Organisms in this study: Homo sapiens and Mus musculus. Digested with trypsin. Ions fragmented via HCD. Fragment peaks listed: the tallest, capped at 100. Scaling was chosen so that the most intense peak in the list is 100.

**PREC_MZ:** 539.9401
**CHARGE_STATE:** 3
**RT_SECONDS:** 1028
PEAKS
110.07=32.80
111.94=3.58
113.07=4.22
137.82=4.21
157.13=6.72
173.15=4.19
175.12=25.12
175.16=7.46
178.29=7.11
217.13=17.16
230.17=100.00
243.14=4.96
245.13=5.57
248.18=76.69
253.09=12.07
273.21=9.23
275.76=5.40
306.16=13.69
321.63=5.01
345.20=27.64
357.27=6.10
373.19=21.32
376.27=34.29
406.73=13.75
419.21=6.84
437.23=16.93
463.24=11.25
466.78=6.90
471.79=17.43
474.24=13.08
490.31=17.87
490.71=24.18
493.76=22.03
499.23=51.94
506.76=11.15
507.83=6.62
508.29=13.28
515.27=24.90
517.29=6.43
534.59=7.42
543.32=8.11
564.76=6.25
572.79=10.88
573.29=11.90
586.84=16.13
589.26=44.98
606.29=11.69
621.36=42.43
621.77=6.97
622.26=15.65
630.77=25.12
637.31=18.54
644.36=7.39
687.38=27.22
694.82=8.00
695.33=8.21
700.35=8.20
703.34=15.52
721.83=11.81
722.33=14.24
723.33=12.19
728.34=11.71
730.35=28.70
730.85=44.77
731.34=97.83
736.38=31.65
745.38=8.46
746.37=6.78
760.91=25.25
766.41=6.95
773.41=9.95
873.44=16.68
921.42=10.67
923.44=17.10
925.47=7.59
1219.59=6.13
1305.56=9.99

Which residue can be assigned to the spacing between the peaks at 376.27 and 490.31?
Gap of 114.04 observed, consistent with residue mass 114.04 for asparagine (N).

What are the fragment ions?
376.27 y1
490.31 y2
621.36 y3
736.38 y4
873.44 y5
437.23 y5(2+)
515.27 y6(2+)
572.79 y7(2+)
637.31 y8(2+)
345.20 b1
474.24 b2
589.26 b3
373.19 b4(2+)
499.23 b6(2+)
621.77 b8(2+)
506.76 y6-NH3(2+)
728.34 b4-NH3
490.71 b6-NH3(2+)
110.07 Imm-H
230.17 tag ion
573.29 y7(2+)+i

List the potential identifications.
{"[TMT6plex]-DEDRHDMNK[TMT6plex]": 0.99}

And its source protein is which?
U5 small nuclear ribonucleoprotein 200 kDa helicase (Snrnp200, Q6P4T2, Mus musculus), residues 75 to 83.

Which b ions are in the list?
b1, b2, b3, b4, b6 and b8.